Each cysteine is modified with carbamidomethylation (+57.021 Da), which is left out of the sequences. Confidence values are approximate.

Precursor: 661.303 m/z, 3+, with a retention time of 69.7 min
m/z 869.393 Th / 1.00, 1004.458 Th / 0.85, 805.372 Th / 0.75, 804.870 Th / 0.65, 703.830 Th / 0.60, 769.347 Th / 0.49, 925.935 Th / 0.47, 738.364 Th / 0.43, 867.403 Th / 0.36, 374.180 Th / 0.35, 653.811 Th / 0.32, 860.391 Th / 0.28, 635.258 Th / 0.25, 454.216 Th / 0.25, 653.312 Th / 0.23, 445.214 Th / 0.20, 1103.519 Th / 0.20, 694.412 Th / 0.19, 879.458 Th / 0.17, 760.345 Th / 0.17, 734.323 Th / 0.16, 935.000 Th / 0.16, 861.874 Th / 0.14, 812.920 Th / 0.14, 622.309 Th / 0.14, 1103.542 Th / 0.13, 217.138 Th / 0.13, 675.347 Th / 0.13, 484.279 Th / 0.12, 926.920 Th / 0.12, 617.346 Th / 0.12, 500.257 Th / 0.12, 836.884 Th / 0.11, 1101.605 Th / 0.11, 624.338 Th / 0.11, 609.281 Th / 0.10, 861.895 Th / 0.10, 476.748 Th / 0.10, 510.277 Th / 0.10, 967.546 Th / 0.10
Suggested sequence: MLEAMTMAVHEGNIFCK
Confidence: 0.99
Modified residues: only the fixed ones; Chemical formula: C84H136N22O25S4; Theoretical neutral mass: 1980.8930 Da; Share of listed intensity explained: 72%; Bond coverage: 11 of 16; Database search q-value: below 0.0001; Measured neutral mass: 1980.887 Da
Annotation: 869.393 = y15++, 1004.458 = y8+, 805.372 = y14++ isotope, 804.870 = y14++, 703.830 = y12++, 769.347 = y13++, 925.935 = y16++, 738.364 = y6+, 867.403 = y7+, 374.180 = b3+, 653.811 = y11++ isotope, 860.391 = y15-H2O++, 454.216 = y3+, 653.312 = y11++, 445.214 = b4+, 760.345 = y13-H2O++, 1103.542 = y9+, 217.138 = a2+

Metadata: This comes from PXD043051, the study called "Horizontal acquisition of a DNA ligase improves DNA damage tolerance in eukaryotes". Organism of origin: Adineta vaga. Sample conditions: material: whole animal soluble protein extract. Digestion protease: trypsin. Mass spectrometer: timsTOF Pro.